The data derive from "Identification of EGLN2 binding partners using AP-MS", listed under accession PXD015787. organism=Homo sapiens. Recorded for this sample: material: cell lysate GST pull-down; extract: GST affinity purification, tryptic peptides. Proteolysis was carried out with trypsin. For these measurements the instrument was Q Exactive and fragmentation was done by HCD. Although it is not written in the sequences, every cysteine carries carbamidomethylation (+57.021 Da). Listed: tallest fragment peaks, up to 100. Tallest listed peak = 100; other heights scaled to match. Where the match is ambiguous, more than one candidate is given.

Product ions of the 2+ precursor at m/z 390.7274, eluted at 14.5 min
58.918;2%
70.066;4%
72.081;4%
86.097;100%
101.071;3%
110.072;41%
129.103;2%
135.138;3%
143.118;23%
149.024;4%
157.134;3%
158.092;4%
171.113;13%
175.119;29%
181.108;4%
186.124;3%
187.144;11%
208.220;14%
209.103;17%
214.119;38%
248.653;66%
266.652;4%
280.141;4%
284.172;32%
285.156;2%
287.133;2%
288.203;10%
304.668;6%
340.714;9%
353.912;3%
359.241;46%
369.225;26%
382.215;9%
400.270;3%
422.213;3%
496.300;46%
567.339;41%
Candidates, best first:
* [Carbamyl]-GLAHAIR (very likely, 85%)
Modified residues: carbamylation on the N-terminus | Molecular formula: C33H57N13O9 | Monoisotopic mass: 779.4402 Da | Matched intensity: 79% | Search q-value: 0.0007 | Residues the ladder does not order: none
Peak labels:
86.10	Imm-L/I
110.07	Imm-H
158.09	y1-NH3
175.12	y1
181.11	int AH-CO
186.12	a2
209.10	int AH
214.12	b2
248.65	y4++
280.14	int AHA
284.17	y5++
285.16	b3
288.20	y2
340.71	y6++
359.24	y3
382.22	prec-NH3++
422.21	b4
496.30	y4
567.34	y5